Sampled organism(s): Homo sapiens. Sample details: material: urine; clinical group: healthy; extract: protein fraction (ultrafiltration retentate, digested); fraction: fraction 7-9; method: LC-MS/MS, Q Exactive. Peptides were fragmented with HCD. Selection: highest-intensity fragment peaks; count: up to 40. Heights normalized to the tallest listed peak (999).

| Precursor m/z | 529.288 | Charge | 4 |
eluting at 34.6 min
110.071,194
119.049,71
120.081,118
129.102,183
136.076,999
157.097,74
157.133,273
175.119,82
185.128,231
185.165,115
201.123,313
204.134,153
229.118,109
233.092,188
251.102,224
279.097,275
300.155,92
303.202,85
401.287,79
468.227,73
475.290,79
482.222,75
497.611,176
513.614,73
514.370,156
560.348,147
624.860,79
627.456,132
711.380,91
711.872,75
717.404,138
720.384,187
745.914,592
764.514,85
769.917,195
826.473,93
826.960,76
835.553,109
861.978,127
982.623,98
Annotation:
y2+ +GK: 204.134
y3+ +V: 303.202
y5+ +TA: 475.290
y13++: 720.384
y14++ +V: 769.917
y14+++: 513.614
y16++ +AL: 861.978
b2+ +YD: 279.097
y1-H2O+: 129.102
y13-H2O++: 711.380
y13-NH3++: 711.872
a2+: 251.102
int. VG: 157.097
int. IA-CO: 157.133
int. IA: 185.128
int. DI-CO: 201.123
int. DI: 229.118
int. DIA: 300.155
imm(H): 110.071
imm(Y): 136.076
Candidates:
#1 YDIALVQEVRDSHLTAVGK (0.90)
Calculated mass: 2113.1168 Da
Protein's organism: Homo sapiens
Order not shown by the fragments: Y1-D2, A4-L5, Q7-L14, T15-A16, G18-K19